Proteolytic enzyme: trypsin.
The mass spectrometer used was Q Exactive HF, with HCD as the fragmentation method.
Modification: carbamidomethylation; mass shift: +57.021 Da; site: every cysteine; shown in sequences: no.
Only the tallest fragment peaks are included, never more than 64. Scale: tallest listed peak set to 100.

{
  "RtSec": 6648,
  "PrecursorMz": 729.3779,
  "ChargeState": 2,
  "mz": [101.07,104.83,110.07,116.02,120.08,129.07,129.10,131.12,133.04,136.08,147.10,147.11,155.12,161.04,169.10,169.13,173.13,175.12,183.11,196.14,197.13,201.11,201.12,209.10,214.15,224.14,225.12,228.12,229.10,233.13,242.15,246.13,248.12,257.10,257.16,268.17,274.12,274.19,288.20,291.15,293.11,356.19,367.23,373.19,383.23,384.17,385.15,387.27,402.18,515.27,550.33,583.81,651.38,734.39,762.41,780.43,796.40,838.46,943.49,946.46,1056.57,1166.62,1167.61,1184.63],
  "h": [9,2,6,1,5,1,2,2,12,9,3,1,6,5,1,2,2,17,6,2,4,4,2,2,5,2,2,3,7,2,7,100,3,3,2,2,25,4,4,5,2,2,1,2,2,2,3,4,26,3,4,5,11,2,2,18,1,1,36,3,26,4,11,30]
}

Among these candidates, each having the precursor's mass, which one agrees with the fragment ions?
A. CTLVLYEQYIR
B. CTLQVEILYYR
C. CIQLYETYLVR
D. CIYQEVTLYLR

Chosen: C (CIQLYETYLVR). b and y ions matched to peaks: 2 for A, 1 for B, 12 for C and 4 for D.

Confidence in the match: 99%
Peak annotations:
246.13  a2
943.49  y7
1184.63  y9
1056.57  y8
402.18  b3
274.12  b2
780.43  y6
175.12  y1
133.04  a1
651.38  y5
1167.61  y9-NH3
101.07  imm Q
136.08  imm Y
242.15  int IQ
214.15  int IQ-CO
583.81  y9-H2O++
550.33  y4
1166.62  y9-H2O
387.27  y3
274.19  y2
515.27  b4
385.15  b3-NH3
384.17  b3-H2O
293.11  int YE
257.16  y2-NH3
762.41  y6-H2O